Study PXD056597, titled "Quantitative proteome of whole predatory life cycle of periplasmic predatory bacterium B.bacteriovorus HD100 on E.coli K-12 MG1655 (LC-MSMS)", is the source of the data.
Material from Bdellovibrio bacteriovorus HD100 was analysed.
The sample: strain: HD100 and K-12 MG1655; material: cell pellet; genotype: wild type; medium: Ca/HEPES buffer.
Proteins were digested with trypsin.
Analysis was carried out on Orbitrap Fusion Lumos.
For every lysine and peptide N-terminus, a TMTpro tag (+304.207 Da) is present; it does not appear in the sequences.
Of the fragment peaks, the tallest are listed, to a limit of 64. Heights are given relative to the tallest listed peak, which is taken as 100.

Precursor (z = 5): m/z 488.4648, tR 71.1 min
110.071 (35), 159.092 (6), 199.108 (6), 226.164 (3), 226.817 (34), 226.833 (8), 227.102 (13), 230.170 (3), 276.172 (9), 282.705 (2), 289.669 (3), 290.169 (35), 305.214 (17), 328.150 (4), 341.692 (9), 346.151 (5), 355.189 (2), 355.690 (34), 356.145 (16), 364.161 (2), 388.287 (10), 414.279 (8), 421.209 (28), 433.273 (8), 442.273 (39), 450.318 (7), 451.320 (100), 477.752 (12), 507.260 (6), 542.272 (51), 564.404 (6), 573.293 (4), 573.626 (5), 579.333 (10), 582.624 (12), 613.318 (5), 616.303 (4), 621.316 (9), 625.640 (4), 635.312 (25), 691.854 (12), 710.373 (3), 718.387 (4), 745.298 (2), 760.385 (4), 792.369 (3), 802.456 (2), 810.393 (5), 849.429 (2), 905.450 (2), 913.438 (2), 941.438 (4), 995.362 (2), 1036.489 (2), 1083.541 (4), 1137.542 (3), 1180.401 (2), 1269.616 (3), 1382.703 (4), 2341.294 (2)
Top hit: HHMMLEWIHPEELK, probability 99%
Molecular formula: C99[13C]14H174N24[15N]4O27S2; Calculated mass: 2437.2896 Da; Share of listed intensity explained: 76%; Measured neutral mass: 2437.288 Da; Residues whose order the peaks leave open: P10-E11
Fragment assignments: y_1 (451.320), y_1^2 (226.164), y_2 (564.404), y_2^2 (282.705), b_1 (442.273), b_2 (579.333), b_2^2 (290.169), b_3 (710.373), b_3^2 (355.690), b_4^2 (421.209), b_5^2 (477.752), b_6 (1083.541), b_6^2 (542.272), b_7 (1269.616), b_7^2 (635.312), b_8 (1382.703), b_8^2 (691.854), b_9^2 (760.385), b_9^3 (507.260), b_11^3 (582.624), b_12^3 (625.640), a_1 (414.279), int PE-CO (199.108), int PE (227.102), int HPE-H2O (346.151), int PEE (356.145), int HPE (364.161), imm. H (110.071), imm. W (159.092), tag ion (305.214)